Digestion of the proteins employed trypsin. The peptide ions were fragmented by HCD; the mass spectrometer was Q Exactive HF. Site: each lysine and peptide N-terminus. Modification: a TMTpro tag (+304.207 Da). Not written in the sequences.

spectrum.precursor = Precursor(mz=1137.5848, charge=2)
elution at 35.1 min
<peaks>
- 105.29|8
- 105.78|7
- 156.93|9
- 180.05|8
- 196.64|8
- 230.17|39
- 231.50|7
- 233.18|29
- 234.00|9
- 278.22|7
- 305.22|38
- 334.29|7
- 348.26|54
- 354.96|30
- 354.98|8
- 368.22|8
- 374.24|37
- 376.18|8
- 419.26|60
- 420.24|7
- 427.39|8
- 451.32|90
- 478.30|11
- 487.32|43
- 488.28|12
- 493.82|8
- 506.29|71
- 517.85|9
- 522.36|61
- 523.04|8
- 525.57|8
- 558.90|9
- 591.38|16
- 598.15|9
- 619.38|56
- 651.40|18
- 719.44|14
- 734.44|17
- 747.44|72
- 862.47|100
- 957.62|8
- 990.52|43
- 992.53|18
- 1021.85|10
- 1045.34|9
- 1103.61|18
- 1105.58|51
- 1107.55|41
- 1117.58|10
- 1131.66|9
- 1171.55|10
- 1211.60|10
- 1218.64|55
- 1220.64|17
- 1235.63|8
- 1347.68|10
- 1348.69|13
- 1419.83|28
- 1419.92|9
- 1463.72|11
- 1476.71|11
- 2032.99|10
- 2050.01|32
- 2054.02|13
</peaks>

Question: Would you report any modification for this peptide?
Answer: Yes. The peptide carries the following: oxidation on M11.

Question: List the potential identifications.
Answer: NSLQDQLDEEM[Oxidation]EAK (confidence 0.99)

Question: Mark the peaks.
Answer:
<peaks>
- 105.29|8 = ?
- 105.78|7 = ?
- 156.93|9 = ?
- 180.05|8 = ?
- 196.64|8 = ?
- 230.17|39 = ?
- 231.50|7 = ?
- 233.18|29 = ?
- 234.00|9 = ?
- 278.22|7 = ?
- 305.22|38 = cleaved tag
- 334.29|7 = ?
- 348.26|54 = ?
- 354.96|30 = ?
- 354.98|8 = ?
- 368.22|8 = ?
- 374.24|37 = ?
- 376.18|8 = ?
- 419.26|60 = b1+
- 420.24|7 = ?
- 427.39|8 = ?
- 451.32|90 = y1+
- 478.30|11 = a2+
- 487.32|43 = ?
- 488.28|12 = b2-H2O+
- 493.82|8 = ?
- 506.29|71 = b2+
- 517.85|9 = ?
- 522.36|61 = y2+
- 523.04|8 = ?
- 525.57|8 = ?
- 558.90|9 = ?
- 591.38|16 = a3+
- 598.15|9 = ?
- 619.38|56 = b3+
- 651.40|18 = y3+
- 719.44|14 = a4+
- 734.44|17 = y4-CH4SO+
- 747.44|72 = b4+
- 862.47|100 = b5+
- 957.62|8 = ?
- 990.52|43 = b6+
- 992.53|18 = y6-CH4SO+
- 1021.85|10 = ?
- 1045.34|9 = ?
- 1103.61|18 = b7+
- 1105.58|51 = prec-CH4SO++
- 1107.55|41 = y7-CH4SO+
- 1117.58|10 = ?
- 1131.66|9 = ?
- 1171.55|10 = y7+
- 1211.60|10 = ?
- 1218.64|55 = b8+
- 1220.64|17 = y8-CH4SO+
- 1235.63|8 = ?
- 1347.68|10 = b9+
- 1348.69|13 = y9-CH4SO+
- 1419.83|28 = ?
- 1419.92|9 = ?
- 1463.72|11 = y10-CH4SO+
- 1476.71|11 = b10+
- 2032.99|10 = ?
- 2050.01|32 = ?
- 2054.02|13 = ?
</peaks>

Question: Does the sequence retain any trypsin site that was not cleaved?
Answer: No missed cleavages.

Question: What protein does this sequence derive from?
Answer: Myosin-11 (Myh11, O08638), residues 1346 to 1359.

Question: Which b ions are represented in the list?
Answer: b1, b2, b3, b4, b5, b6, b7, b8, b9 and b10.